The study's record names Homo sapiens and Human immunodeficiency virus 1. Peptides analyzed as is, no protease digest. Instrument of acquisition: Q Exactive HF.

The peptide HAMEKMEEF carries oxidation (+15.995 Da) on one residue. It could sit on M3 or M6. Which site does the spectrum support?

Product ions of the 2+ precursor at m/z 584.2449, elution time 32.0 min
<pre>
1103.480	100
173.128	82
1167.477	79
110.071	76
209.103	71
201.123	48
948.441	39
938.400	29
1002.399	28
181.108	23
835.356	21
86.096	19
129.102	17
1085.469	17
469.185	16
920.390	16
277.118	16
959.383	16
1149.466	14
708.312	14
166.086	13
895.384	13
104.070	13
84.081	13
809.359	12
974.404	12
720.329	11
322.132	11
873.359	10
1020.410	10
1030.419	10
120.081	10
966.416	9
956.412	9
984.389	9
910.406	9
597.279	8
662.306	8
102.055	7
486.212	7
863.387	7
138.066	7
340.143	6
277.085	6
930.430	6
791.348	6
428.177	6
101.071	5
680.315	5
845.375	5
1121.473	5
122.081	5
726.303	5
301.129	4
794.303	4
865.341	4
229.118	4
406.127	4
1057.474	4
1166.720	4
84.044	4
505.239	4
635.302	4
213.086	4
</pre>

The location is M6: HAMEKM[+15.9949]EEF. Putting the modification on M6 matches b(3) at 340.143, b(4) at 469.185 and b(5) at 597.279; putting it on M3 does not.

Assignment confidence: 0.99
Assignments: immonium E-H2O at 84.04, immonium K-NH3 at 84.08, immonium E at 102.06, immonium H at 110.07, immonium F at 120.08, y(1) at 166.09, a(2) at 181.11, b(2) at 209.10, y(2)-H2O at 277.12, b(3)-H2O at 322.13, b(3) at 340.14, internal M[+15.9949]EE at 406.13, b(7)-H2O^2 at 428.18, b(4) at 469.19, b(5) at 597.28, y(5)-CH4SO at 635.30, b(6)-CH4SO at 680.32, b(6)-H2O at 726.30, b(7)-CH4SO at 809.36, b(7) at 873.36, y(7)-CH4SO at 895.38, b(8)-CH4SO at 938.40, y(7) at 959.38, y(8)-CH4SO at 966.42, a(8) at 974.40, b(8)-H2O at 984.39, b(8) at 1002.40, y(8) at 1030.42, precursor at 1167.48